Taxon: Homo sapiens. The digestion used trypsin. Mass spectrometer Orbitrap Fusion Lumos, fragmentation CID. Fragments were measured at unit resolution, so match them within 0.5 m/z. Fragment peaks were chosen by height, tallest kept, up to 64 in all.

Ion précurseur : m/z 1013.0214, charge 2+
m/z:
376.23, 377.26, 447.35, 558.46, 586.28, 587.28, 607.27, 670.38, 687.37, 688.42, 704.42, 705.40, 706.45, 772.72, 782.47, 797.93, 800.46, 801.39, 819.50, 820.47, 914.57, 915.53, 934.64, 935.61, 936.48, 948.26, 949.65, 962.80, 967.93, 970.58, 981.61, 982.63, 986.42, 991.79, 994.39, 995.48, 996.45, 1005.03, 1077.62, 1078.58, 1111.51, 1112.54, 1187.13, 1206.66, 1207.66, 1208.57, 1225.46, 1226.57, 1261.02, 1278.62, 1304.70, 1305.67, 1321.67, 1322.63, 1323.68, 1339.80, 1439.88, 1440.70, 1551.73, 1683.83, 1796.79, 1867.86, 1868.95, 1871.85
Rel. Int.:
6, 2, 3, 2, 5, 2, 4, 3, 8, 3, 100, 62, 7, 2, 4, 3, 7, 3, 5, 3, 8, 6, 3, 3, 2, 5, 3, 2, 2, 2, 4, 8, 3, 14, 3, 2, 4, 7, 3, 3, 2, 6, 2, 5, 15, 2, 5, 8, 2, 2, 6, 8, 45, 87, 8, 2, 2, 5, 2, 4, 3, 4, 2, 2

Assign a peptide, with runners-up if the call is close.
{"(tmt)-INETINYEDPC(cam)AK(tmt)": 0.99}

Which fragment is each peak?
704.42 -> y4, 1321.67 -> b9, 1207.66 -> y8-H2O, 687.37 -> b4, 914.57 -> b6, 800.46 -> b5, 376.23 -> y1, 1304.70 -> b9-NH3, 1225.46 -> y8, 819.50 -> y5, 1206.66 -> b8, 586.28 -> b3, 607.27 -> y3, 782.47 -> b5-H2O, 820.47 -> y5 isotope, 447.35 -> y2, 688.42 -> b4 isotope, 670.38 -> b4-NH3, 1077.62 -> b7, 558.46 -> a3, 1111.51 -> y7, 377.26 -> y1 isotope, 587.28 -> b3 isotope, 1551.73 -> y11-NH3

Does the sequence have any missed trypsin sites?
Zero.